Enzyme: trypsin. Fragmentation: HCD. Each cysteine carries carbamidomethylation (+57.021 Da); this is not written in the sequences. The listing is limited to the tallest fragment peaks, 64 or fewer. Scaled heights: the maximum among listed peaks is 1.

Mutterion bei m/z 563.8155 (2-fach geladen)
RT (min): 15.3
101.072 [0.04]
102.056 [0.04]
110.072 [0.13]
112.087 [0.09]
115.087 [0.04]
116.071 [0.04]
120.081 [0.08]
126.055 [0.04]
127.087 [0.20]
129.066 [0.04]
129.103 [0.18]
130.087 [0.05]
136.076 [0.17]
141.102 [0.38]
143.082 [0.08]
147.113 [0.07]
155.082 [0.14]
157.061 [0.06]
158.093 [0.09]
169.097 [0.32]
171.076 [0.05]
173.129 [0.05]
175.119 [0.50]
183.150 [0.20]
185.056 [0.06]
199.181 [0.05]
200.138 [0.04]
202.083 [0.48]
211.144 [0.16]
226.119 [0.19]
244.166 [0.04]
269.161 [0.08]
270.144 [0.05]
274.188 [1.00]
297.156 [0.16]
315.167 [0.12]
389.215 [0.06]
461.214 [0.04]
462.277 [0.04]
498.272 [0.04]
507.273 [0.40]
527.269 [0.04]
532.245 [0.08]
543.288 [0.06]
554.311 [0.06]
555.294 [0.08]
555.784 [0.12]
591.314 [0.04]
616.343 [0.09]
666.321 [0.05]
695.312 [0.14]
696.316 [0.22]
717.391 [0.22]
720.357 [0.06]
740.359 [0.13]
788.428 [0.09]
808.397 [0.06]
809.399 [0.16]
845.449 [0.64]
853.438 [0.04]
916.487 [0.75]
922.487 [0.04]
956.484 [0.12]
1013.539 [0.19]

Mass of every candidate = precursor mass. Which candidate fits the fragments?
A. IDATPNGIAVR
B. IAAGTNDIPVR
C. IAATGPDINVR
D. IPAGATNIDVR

Best fit: D
Matched b and y fragment ions: 5 for A, 5 for B, 6 for C and 12 for D.

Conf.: 99%
Assignments:
* 101.072 = internal-AG-CO
* 112.087 = imm(R-NH3)
* 129.066 = internal-AG
* 141.102 = internal-PA-CO
* 158.093 = y1-NH3+
* 169.097 = internal-PA
* 175.119 = y1+
* 183.150 = a2+
* 211.144 = b2+
* 226.119 = internal-PAG
* 274.188 = y2+
* 297.156 = internal-PAGA
* 389.215 = y3+
* 498.272 = y10-H2O++
* 507.273 = y10++
* 616.343 = y5+
* 717.391 = y6+
* 788.428 = y7+
* 845.449 = y8+
* 853.438 = b9+
* 916.487 = y9+
* 1013.539 = y10+